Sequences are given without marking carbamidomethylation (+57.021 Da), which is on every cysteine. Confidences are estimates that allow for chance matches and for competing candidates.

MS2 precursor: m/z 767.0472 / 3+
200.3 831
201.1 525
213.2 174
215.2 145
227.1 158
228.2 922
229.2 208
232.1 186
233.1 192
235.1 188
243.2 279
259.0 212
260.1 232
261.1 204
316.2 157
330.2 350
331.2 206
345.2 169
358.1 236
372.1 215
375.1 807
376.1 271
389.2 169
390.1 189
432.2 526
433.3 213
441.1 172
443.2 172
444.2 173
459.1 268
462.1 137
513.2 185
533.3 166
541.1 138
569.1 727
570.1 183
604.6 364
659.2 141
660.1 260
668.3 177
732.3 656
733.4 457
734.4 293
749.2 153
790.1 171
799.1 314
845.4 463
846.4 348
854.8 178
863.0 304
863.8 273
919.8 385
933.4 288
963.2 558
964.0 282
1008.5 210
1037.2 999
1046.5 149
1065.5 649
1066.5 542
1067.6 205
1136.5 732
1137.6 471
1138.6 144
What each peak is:
* 232.1 = y2
* 345.2 = y3
* 432.2 = y4
* 732.3 = y6
* 845.4 = y7
* 1008.5 = y8
* 1065.5 = y9
* 533.3 = y9²⁺
* 1136.5 = y10
* 604.6 = y11²⁺
* 668.3 = y12²⁺
* 863.0 = y15²⁺
* 919.8 = y16²⁺
* 963.2 = y17²⁺
* 228.2 = b2
* 375.1 = b3
* 462.1 = b4
* 358.1 = b3-NH3
* 444.2 = b4-H2O
* 569.1 = y5 or y10²⁺
* 376.1 = b3 isotope
* 433.3 = y4 isotope
* 1066.5 = y9 isotope
* 1137.6 = y10 isotope
Best candidate: NLFSLEEMQAAGYIYHSIGR (0.99)
Modified residues: none; Chemical formula: C103H155N27O31S; Calculated monoisotopic mass: 2298.1103 Da; Intensity explained: 49%; Backbone bonds with an ion: 14 of 19; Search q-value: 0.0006; Taxon: Bacillus subtilis; Neutral mass: 2298.120 Da

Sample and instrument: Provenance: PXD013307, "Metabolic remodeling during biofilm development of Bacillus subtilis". The sample was sourced from Bacillus subtilis subsp. subtilis NCIB 3610 = ATCC 6051 = DSM 10. Peptides were produced with trypsin as the protease. Acquired with HCD fragmentation. Fragments were measured at unit resolution, so match them within 0.5 m/z.